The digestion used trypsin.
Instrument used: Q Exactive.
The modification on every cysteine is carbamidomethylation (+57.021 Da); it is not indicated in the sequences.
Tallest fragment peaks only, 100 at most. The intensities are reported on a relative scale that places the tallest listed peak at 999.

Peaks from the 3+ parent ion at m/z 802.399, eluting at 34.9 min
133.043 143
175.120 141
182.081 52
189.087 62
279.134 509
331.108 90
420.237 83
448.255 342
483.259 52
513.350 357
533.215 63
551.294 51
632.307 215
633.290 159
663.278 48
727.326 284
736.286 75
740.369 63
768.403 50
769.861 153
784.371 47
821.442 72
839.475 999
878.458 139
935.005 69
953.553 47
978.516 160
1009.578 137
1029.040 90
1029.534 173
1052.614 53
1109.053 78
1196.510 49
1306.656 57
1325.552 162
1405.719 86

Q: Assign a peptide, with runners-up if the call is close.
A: STCTSINHVVCHGIPNDKPLR
Confidence in the match: near certain

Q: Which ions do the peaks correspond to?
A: Imm-C(cam) = 133.043 | y1+ = 175.120 | b2+ = 189.087 | b3-H2O+ = 331.108 | y7++ = 420.237 | y4+ = 513.350 | b13++ = 727.326 | y14++ = 821.442 | y7+ = 839.475 | y15++ = 878.458 | y16++ = 935.005 | y17++ = 978.516 | y9+ = 1009.578 | y18++ = 1029.040 | y18++ isotope = 1029.534 | y19++ = 1109.053 | y11+ = 1306.656 | y12+ = 1405.719

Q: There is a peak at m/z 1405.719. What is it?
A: m/z: 1405.719 | Ion: y12+ | Description: the last 12 residues (VCHGIPNDKPLR), charge 1+

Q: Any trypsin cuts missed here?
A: None.

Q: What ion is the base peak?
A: At m/z 839.475 the ion is y7+, which denotes the last 7 residues (PNDKPLR), charge 1+.